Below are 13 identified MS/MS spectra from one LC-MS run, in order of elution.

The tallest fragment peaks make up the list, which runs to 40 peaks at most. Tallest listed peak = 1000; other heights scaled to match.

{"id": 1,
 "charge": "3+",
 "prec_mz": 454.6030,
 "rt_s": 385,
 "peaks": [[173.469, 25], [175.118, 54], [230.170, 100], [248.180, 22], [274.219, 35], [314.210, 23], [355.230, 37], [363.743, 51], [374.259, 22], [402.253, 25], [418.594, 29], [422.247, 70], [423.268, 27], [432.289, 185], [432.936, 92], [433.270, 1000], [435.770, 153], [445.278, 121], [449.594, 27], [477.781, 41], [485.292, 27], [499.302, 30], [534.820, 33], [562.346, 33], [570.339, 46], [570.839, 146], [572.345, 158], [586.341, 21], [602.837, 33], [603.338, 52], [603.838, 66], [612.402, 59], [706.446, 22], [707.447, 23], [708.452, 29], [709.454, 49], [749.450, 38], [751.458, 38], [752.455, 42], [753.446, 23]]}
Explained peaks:
mz,ion
175.118,y1 +R
363.743,y4^2 +PPK(tmt)
402.253,b2 +(tmt)-AT
612.402,y3-NH3
709.454,y4-NH3
355.230,y4-NH3^2
485.292,b3-CH4SO
374.259,a2
433.270,prec-CH4SO^3
230.170,intact tag
Best candidate: (tmt)-ATM(ox)SPPK(tmt)R (90%)
Mods: a TMT 6/10/11-plex tag on the N-terminus, oxidation on M3 and a TMT 6/10/11-plex tag on K7 | Formula: C53[13C]8H106N14[15N]2O16S | Monoisotopic mass: 1360.7903 Da | Precursor mass error: -2.3 ppm | Source protein: Ribosomal protein (CTHT_0023560, G0S4Z9) | Organism: Chaetomium thermophilum | Stretches of unproven order: A1-T2, M3-S4, P5-K7

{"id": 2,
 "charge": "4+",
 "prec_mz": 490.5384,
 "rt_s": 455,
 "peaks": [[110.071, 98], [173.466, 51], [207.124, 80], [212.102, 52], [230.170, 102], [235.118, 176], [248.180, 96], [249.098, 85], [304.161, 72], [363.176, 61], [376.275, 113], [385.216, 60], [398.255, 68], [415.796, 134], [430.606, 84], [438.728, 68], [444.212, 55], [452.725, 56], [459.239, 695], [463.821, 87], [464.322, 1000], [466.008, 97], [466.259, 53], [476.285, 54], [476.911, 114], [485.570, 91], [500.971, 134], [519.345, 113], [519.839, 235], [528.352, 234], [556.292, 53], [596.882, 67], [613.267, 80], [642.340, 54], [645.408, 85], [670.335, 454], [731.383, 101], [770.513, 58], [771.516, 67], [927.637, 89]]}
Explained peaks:
mz,ion
376.275,y1 +K(tmt)
415.796,y3^2 +PK(tmt)
927.637,y4 +P
464.322,y4^2
528.352,y5^2 +Q
596.882,y6^2 +H
398.255,y6^3
645.408,y7^2 +P
430.606,y7^3
500.971,y9^3 +PN
459.239,b2 +(tmt)-ND
556.292,b3 +P
670.335,b4 +N
452.725,b6^2 +PH
519.839,y5-NH3^2
444.212,b6-NH3^2
642.340,a4
207.124,internal-PH-CO
212.102,internal-PN
235.118,internal-PH
363.176,internal-PHQ
110.071,Imm-H
230.170,intact tag
Best candidate: (tmt)-NDPNPHQPPK(tmt)K(tmt) (99%)
Mods: a TMT 6/10/11-plex tag on the N-terminus, a TMT 6/10/11-plex tag on K10 and a TMT 6/10/11-plex tag on K11 | Formula: C79[13C]12H146N21[15N]3O23 | Monoisotopic mass: 1958.1306 Da | Precursor mass error: -3.1 ppm | Source protein: PH domain-containing protein (CTHT_0011800, G0S0Z6) | Organism: Chaetomium thermophilum | Stretches of unproven order: N1-D2, P9-K10

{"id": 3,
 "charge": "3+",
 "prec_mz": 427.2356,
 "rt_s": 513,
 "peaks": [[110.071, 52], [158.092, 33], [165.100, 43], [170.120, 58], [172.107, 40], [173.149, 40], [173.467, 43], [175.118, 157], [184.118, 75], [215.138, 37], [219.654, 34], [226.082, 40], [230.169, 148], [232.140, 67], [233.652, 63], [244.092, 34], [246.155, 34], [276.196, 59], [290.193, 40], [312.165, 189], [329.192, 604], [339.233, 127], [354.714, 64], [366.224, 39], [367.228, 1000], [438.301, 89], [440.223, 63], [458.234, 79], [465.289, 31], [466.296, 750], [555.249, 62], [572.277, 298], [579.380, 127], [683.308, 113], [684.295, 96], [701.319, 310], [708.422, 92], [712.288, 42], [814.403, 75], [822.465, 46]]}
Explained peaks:
mz,ion
175.118,y1 +R
232.140,y2 +G
329.192,y3 +P
165.100,y3^2
458.234,y4 +E
572.277,y5 +N
701.319,y6 +E
814.403,y7 +L
367.228,b1 +(tmt)-H
184.118,b1^2
466.296,b2 +V
233.652,b2^2
579.380,b3 +L
290.193,b3^2
708.422,b4 +E
354.714,b4^2
822.465,b5 +N
158.092,y1-NH3
312.165,y3-NH3
440.223,y4-H2O
555.249,y5-NH3
683.308,y6-H2O
684.295,y6-NH3
339.233,a1
438.301,a2
226.082,internal-EN-H2O
244.092,internal-EN
110.071,Imm-H
230.169,intact tag
Best candidate: (tmt)-HVLENEPGR (99%)
Mods: a TMT 6/10/11-plex tag on the N-terminus | Formula: C52[13C]4H91N16[15N]O17 | Monoisotopic mass: 1278.6883 Da | Precursor mass error: -2.6 ppm | Source protein: Pyruvate dehydrogenase complex protein X component, mitochondrial (CTHT_0025050, G0S5Q0) | Organism: Chaetomium thermophilum | Stretches of unproven order: none

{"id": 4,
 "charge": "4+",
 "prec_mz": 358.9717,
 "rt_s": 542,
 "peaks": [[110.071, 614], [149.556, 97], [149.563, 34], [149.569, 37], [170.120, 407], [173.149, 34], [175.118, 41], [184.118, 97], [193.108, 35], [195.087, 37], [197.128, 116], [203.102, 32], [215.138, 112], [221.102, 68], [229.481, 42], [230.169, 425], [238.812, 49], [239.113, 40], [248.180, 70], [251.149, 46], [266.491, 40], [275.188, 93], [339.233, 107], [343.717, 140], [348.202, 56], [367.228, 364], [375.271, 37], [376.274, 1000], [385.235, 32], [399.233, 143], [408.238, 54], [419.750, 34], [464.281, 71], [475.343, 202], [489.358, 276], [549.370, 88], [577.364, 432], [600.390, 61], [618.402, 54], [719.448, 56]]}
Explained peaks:
mz,ion
376.274,y1 +K(tmt)
489.358,y2 +I
618.402,y3 +E
719.448,y4 +T
367.228,b1 +(tmt)-H
184.118,b1^2
464.281,b2 +P
577.364,b3 +L
238.812,b4^3 +H
408.238,b5^2 +T
600.390,y3-H2O
419.750,y5-H2O^2
399.233,b5-H2O^2
339.233,a1
549.370,a3
221.102,internal-HT-H2O
239.113,internal-HT
251.149,internal-LH
348.202,internal-PLH
110.071,Imm-H
230.169,intact tag
Best candidate: (tmt)-HPLHTEIK(tmt) (99%)
Mods: a TMT 6/10/11-plex tag on the N-terminus and a TMT 6/10/11-plex tag on K8 | Formula: C60[13C]8H111N15[15N]2O16 | Monoisotopic mass: 1431.8604 Da | Precursor mass error: -1.9 ppm | Source protein: dual-specificity kinase (CTHT_0051340, G0SDD0) | Organism: Chaetomium thermophilum | Stretches of unproven order: none

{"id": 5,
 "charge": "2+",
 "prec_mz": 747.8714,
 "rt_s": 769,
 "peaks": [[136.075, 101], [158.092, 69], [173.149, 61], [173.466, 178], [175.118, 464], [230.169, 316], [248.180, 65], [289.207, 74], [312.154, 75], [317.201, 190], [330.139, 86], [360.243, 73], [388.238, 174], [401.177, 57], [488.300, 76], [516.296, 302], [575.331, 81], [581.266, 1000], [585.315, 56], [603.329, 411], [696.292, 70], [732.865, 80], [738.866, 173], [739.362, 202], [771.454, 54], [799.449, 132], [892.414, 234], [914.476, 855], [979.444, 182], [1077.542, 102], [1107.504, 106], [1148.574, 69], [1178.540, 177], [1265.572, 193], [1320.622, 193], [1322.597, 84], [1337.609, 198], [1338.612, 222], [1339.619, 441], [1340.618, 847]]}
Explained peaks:
mz,ion
175.118,y1 +R
581.266,y5
696.292,y6 +D
892.414,y8 +PV
979.444,y9 +S
1107.504,y10 +Q
1178.540,y11 +A
317.201,b1 +(tmt)-S
388.238,b2 +A
516.296,b3 +Q
603.329,b4 +S
799.449,b6 +PV
914.476,b7 +D
1077.542,b8 +Y
1148.574,b9 +A
1320.622,b11 +GD
158.092,y1-NH3
330.139,y3-NH3
401.177,y4-NH3
585.315,b4-H2O
289.207,a1
360.243,a2
488.300,a3
575.331,a4
771.454,a6
738.866,prec-H2O^2
739.362,prec-NH3^2
312.154,internal-PVD
136.075,Imm-Y
230.169,intact tag
Best candidate: (tmt)-SAQSPVDYAGDR (99%)
Mods: a TMT 6/10/11-plex tag on the N-terminus | Formula: C60[13C]4H100N17[15N]O23 | Monoisotopic mass: 1493.7313 Da | Precursor mass error: -2.1 ppm | Source protein: alpha-1,3-glucan synthase (CTHT_0020670, G0S3E0) | Organism: Chaetomium thermophilum | Stretches of unproven order: P5-V6, G10-D11

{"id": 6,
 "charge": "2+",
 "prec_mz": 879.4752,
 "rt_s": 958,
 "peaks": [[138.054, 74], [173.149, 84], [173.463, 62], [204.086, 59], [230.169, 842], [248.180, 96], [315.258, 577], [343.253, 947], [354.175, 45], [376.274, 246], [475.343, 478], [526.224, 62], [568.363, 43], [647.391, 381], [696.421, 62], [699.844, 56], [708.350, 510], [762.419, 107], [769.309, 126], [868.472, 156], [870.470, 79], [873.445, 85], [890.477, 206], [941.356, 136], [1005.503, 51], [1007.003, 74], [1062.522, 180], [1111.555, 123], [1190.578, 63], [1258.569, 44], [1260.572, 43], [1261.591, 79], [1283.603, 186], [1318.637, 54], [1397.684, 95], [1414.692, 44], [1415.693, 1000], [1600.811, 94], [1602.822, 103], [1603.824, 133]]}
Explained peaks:
mz,ion
376.274,y1 +K(tmt)
475.343,y2 +V
647.391,y4 +GD
762.419,y5 +D
890.477,y6 +Q
1005.503,y7 +D
1062.522,y8 +G
1190.578,y9 +Q
1318.637,y11 +GA
1415.693,y12 +P
708.350,y12^2
343.253,b1 +(tmt)-I
568.363,b4 +PGA
696.421,b5 +Q
868.472,b7 +GD
1111.555,b9 +QD
1283.603,b11 +GD
873.445,y6-NH3
1397.684,y12-H2O
315.258,a1
870.470,prec-H2O^2
354.175,internal-PGAQ
526.224,internal-PGAQGD
230.169,intact tag
Best candidate: (tmt)-IPGAQGDQDGDVK(tmt) (99%)
Mods: a TMT 6/10/11-plex tag on the N-terminus and a TMT 6/10/11-plex tag on K13 | Formula: C69[13C]8H126N18[15N]2O26 | Monoisotopic mass: 1756.9361 Da | Precursor mass error: -0.2 ppm | Source protein: Ribosome biogenesis protein ENP2 (ENP2, G0S902) | Organism: Chaetomium thermophilum | Stretches of unproven order: G3-A4, G10-D11

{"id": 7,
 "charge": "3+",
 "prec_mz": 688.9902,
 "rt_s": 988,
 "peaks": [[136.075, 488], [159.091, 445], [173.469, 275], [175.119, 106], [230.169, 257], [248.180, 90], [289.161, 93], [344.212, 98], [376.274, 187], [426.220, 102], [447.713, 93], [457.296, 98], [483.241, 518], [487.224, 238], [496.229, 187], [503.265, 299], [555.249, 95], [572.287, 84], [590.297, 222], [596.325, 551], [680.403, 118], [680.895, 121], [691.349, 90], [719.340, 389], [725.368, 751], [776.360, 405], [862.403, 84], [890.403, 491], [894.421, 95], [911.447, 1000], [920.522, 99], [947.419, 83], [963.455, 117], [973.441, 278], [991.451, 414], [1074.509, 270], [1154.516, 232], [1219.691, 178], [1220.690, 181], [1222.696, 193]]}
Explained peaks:
mz,ion
175.119,y1 +R
289.161,y2 +N
426.220,y3 +H
483.241,y4 +G
596.325,y5 +I
725.368,y6 +E
911.447,y7 +W
1074.509,y8 +Y
503.265,b3 +(tmt)-GTD
590.297,b4 +S
719.340,b5 +E
776.360,b6 +G
890.403,b7 +N
991.451,b8 +T
1154.516,b9 +Y
894.421,y7-NH3
447.713,y7-NH3^2
572.287,b4-H2O
973.441,b8-H2O
691.349,a5
862.403,a7
963.455,a8
136.075,Imm-Y
159.091,Imm-W
230.169,intact tag
Best candidate: (tmt)-GTDSEGNTYWEIGHNR (99%)
Mods: a TMT 6/10/11-plex tag on the N-terminus | Formula: C85[13C]4H130N25[15N]O31 | Monoisotopic mass: 2063.9500 Da | Precursor mass error: -0.6 ppm | Source protein: RNA polymerase II transcriptional coactivator-like protein (CTHT_0051160, G0SDB3) | Organism: Chaetomium thermophilum | Stretches of unproven order: G1-D3

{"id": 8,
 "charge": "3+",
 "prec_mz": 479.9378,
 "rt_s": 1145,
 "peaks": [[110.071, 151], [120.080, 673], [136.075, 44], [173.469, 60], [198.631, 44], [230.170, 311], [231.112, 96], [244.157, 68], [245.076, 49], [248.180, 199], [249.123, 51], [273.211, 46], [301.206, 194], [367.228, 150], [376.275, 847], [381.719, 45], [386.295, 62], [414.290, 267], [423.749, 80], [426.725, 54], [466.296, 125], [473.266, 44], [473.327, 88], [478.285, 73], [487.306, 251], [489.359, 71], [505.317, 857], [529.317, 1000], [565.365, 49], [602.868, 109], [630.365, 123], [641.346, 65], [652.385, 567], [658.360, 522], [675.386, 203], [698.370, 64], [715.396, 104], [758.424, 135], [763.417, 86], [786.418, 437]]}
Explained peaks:
mz,ion
376.275,y1 +K(tmt)
505.317,y2 +E
652.385,y3 +F
301.206,b1 +(tmt)-A
414.290,b2 +I
529.317,b3 +D
658.360,b4 +E
786.418,b5 +Q
487.306,y2-H2O
244.157,y2-H2O^2
763.417,y4-NH3
381.719,y4-H2O^2
273.211,a1
386.295,a2
630.365,a4
758.424,a5
245.076,internal-DE
120.080,Imm-F
230.170,intact tag
Best candidate: (tmt)-AIDEQFEK(tmt) (99%)
Mods: a TMT 6/10/11-plex tag on the N-terminus and a TMT 6/10/11-plex tag on K8 | Formula: C59[13C]8H106N12[15N]2O20 | Monoisotopic mass: 1436.7917 Da | Precursor mass error: -0.1 ppm | Source protein: Peroxisomal membrane protein PEX14 (CTHT_0043690, G0S8W7) | Organism: Chaetomium thermophilum | Stretches of unproven order: none

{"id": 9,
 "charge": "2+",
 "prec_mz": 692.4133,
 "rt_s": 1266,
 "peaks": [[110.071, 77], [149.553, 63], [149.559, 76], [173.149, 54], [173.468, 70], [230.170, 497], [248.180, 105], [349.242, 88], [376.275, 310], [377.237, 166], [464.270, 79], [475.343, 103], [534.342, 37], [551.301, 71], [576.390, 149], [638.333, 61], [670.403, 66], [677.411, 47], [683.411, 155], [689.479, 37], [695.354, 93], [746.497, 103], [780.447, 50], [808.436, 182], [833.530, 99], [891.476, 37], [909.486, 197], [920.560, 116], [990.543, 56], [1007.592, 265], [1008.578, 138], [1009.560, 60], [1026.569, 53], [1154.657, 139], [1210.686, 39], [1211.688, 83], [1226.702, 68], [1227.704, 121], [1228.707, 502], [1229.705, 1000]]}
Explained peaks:
mz,ion
376.275,y1 +K(tmt)
475.343,y2 +V
576.390,y3 +T
689.479,y4 +L
746.497,y5 +G
833.530,y6 +S
920.560,y7 +S
1007.592,y8 +S
377.237,b1 +(tmt)-F
464.270,b2 +S
551.301,b3 +S
638.333,b4 +S
695.354,b5 +G
808.436,b6 +L
909.486,b7 +T
891.476,b7-H2O
990.543,b8-H2O
349.242,a1
780.447,a6
683.411,prec-H2O^2
230.170,intact tag
Best candidate: (tmt)-FSSSGLTVK(tmt) (99%)
Mods: a TMT 6/10/11-plex tag on the N-terminus and a TMT 6/10/11-plex tag on K9 | Formula: C57[13C]8H108N12[15N]2O18 | Monoisotopic mass: 1382.8175 Da | Precursor mass error: -3.9 ppm | Source protein: alpha-glucosidase (CTHT_0031850, G0S4V9) | Organism: Chaetomium thermophilum | Stretches of unproven order: none

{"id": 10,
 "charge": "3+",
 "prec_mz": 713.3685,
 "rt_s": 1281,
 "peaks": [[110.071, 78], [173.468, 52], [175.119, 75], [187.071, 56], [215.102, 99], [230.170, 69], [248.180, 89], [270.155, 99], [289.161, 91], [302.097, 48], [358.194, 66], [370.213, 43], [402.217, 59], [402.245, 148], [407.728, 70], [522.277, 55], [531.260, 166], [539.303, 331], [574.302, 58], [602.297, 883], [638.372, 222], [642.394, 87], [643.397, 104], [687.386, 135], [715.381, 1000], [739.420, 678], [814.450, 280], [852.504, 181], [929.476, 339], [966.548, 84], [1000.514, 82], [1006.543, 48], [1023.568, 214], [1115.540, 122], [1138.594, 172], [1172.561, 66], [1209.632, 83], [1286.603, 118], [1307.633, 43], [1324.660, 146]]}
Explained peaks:
mz,ion
175.119,y1 +R
289.161,y2 +N
402.245,y3 +L
539.303,y4 +H
270.155,y4^2
638.372,y5 +V
739.420,y6 +T
370.213,y6^2
852.504,y7 +I
966.548,y8 +N
1023.568,y9 +G
1138.594,y10 +D
1209.632,y11 +A
1324.660,y12 +D
402.217,b2 +(tmt)-GD
531.260,b3 +E
602.297,b4 +A
715.381,b5 +I
814.450,b6 +V
929.476,b7 +D
1000.514,b8 +A
1115.540,b9 +D
1172.561,b10 +G
1286.603,b11 +N
522.277,y4-NH3
1006.543,y9-NH3
1307.633,y12-NH3
574.302,a4
687.386,a5
187.071,internal-DA
215.102,internal-VD
302.097,internal-DAD
110.071,Imm-H
230.170,intact tag
Best candidate: (tmt)-GDEAIVDADGNITVHLNR (99%)
Mods: a TMT 6/10/11-plex tag on the N-terminus | Formula: C87[13C]4H149N26[15N]O32 | Monoisotopic mass: 2137.0966 Da | Precursor mass error: -6.1 ppm | Source protein: Single-stranded DNA binding protein 12k chain-like protein (CTHT_0028860, G0S7U6) | Organism: Chaetomium thermophilum | Stretches of unproven order: G1-D2

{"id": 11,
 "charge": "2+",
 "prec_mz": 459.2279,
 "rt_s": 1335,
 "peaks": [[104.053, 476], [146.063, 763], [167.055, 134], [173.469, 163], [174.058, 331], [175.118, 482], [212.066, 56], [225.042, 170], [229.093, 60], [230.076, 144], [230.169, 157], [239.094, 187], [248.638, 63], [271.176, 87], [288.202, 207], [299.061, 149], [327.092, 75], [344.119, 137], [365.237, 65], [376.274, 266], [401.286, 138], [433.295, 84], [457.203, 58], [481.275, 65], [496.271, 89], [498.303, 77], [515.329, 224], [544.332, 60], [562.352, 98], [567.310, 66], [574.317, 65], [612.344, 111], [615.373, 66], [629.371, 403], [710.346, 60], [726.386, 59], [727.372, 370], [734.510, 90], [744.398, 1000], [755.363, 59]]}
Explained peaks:
mz,ion
175.118,y1 +R
288.202,y2 +L
401.286,y3 +L
515.329,y4 +N
629.371,y5 +N
744.398,y6 +D
174.058,b1 +(ac)-M
271.176,y2-NH3
498.303,y4-NH3
612.344,y5-NH3
726.386,y6-H2O
727.372,y6-NH3
146.063,a1
229.093,internal-NN
230.076,internal-DN
344.119,internal-DNN
457.203,internal-DNNL
104.053,Imm-M
Best candidate: (ac)-MDNNLLR (99%)
Mods: acetylation on the N-terminus | Formula: C37H64N12O13S | Monoisotopic mass: 916.4437 Da | Precursor mass error: -2.6 ppm | Source protein: COP9 signalosome complex subunit 1 (CTHT_0024380, G0S5D1) | Organism: Chaetomium thermophilum | Stretches of unproven order: none

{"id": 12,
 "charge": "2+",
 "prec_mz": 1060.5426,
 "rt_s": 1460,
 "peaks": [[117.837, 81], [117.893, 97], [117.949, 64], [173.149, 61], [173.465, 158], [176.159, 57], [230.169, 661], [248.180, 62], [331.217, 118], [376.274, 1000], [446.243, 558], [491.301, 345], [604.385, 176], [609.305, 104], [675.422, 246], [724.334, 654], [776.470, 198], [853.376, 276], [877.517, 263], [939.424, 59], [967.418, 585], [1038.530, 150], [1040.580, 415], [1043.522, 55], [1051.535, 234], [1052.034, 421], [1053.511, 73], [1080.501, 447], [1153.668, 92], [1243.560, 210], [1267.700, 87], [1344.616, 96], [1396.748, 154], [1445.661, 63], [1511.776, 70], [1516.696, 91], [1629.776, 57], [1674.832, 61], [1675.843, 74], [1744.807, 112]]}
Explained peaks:
mz,ion
376.274,y1 +K(tmt)
491.301,y2 +D
604.385,y3 +I
675.422,y4 +A
776.470,y5 +T
877.517,y6 +T
1040.580,y7 +Y
1153.668,y8 +I
1267.700,y9 +N
1396.748,y10 +E
1511.776,y11 +D
1674.832,y12 +Y
331.217,b1 +(tmt)-T
446.243,b2 +D
609.305,b3 +Y
724.334,b4 +D
853.376,b5 +E
967.418,b6 +N
1080.501,b7 +I
1243.560,b8 +Y
1344.616,b9 +T
1445.661,b10 +T
1516.696,b11 +A
1629.776,b12 +I
1744.807,b13 +D
939.424,a6
1051.535,prec-H2O^2
1052.034,prec-NH3^2
230.169,intact tag
1675.843,y12 13C
Best candidate: (tmt)-TDYDENIYTTAIDK(tmt) (99%)
Mods: a TMT 6/10/11-plex tag on the N-terminus and a TMT 6/10/11-plex tag on K14 | Formula: C88[13C]8H148N18[15N]2O33 | Monoisotopic mass: 2119.0727 Da | Precursor mass error: -1.0 ppm | Source protein: LsmAD domain-containing protein (CTHT_0015730, G0S224) | Organism: Chaetomium thermophilum | Stretches of unproven order: none

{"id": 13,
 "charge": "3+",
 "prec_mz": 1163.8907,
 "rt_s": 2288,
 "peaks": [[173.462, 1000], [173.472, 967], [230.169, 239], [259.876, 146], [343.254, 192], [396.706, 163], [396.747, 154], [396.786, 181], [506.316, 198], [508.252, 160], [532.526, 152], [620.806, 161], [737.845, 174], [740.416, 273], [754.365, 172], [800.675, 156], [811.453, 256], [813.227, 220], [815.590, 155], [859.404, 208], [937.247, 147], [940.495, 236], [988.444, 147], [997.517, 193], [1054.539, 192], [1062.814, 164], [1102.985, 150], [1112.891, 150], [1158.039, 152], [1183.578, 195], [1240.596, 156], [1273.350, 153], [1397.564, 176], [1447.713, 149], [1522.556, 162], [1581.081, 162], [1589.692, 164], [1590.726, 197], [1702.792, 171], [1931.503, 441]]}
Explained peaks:
mz,ion
508.252,y4
859.404,y7 +HVD
988.444,y8 +E
737.845,y13^2
1702.792,y15 +ID
506.316,b2 +(tmt)-YL
740.416,b4 +YA
811.453,b5 +A
940.495,b6 +E
997.517,b7 +G
1054.539,b8 +G
1183.578,b9 +E
1240.596,b10 +G
230.169,intact tag
Best candidate: (tmt)-YLYAAEGGEGVDAYVIDTGTNIEHVDFEGR (90%)
Mods: a TMT 6/10/11-plex tag on the N-terminus | Formula: C152[13C]4H230N37[15N]O53 | Monoisotopic mass: 3488.6575 Da | Precursor mass error: -2.1 ppm | Source protein: Serine-type endopeptidase-like protein (CTHT_0008160, G0RZZ4) | Organism: Chaetomium thermophilum | Stretches of unproven order: Y1-L2, Y3-A4, V11-V15, I16-D17, T18-I22, H24-D26, F27-R30

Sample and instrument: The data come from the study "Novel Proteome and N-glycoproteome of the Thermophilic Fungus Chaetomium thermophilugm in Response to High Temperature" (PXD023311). The material is from Thermochaetoides thermophila. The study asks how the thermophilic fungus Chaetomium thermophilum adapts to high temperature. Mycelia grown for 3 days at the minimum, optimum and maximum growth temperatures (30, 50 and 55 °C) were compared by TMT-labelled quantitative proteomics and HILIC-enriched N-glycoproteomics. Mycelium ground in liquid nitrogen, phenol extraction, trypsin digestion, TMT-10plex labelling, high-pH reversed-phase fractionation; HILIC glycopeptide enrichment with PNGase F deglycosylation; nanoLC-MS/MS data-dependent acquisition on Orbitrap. enzyme=trypsin. Acquired on Q Exactive Plus with HCD.